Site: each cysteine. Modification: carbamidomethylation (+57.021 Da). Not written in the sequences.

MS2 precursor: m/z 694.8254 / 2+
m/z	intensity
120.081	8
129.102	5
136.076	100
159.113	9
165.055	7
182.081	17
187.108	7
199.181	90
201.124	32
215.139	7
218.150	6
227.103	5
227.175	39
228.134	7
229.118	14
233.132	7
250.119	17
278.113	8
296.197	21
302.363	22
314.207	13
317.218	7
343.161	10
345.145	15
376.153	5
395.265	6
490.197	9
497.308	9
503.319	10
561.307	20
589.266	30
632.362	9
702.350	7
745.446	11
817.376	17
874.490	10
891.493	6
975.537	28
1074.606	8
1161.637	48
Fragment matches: 182.081 is y1 +Y, 345.145 is y2 +Y, 376.153 is b3 +M(+15.99)LD, 490.197 is b4 +N, 589.266 is b5 +V, 702.350 is b6 +I, 817.376 is b7 +D, 233.132 is a2, 343.161 is internal-LDN, 136.076 is immonium Y
Candidate: M(+15.99)LDNVIDINYY
P(correct): 0.99
Mods: oxidation on M1; Calculated monoisotopic mass: 1387.6330 Da; Share of listed intensity explained: 31%; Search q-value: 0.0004; Observed mass: 1387.636 Da; Cleavage: one end was not made by the enzyme; Order taken from the database: M1-D3, I8-N9

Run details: Sample origin: Legionella pneumophila. The protein sample was treated with trypsin for digestion. Instrument used: Q Exactive. Fragmentation used: HCD.